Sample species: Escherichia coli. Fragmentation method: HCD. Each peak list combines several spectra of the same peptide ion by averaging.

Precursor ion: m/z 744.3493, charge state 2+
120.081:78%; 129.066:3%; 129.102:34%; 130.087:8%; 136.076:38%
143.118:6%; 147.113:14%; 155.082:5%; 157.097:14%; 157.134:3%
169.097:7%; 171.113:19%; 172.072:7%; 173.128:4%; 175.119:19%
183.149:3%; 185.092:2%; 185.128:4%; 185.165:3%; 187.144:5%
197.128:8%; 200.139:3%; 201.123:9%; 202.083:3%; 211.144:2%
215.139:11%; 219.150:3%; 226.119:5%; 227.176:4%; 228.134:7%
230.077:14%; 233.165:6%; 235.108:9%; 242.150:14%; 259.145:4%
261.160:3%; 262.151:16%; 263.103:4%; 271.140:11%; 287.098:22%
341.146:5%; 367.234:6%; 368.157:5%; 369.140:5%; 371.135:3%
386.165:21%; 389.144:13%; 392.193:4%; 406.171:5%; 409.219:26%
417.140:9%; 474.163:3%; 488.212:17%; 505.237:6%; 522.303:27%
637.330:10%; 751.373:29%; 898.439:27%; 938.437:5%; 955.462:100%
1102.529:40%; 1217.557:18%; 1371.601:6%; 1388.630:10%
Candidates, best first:
1) VGNDFGFNDIFSR [0.99]
Molecular formula: C67H94N18O21 | Calculated monoisotopic mass: 1486.6841 Da | Bond coverage: 12 of 12 | From protein: Phosphoheptose isomerase (gmhA, P63224) | Location: 91-103 | Organism: Escherichia coli
Matched peaks:
120.081 Imm-F
129.102 a2
157.097 b2
172.072 int GN
175.119 y1
202.083 int ND-CO
230.077 int ND
233.165 int IF-CO
235.108 int FS
261.160 int IF
262.151 y2
263.103 int DF
271.140 b3
287.098 int GND
368.157 b4-H2O
369.140 b4-NH3
386.165 b4
392.193 y3-NH3
409.219 y3
522.303 y4
637.330 y5
751.373 y6
898.439 y7
938.437 y8-NH3
955.462 y8
1102.529 y9
1217.557 y10
1371.601 y12-NH3
1388.630 y12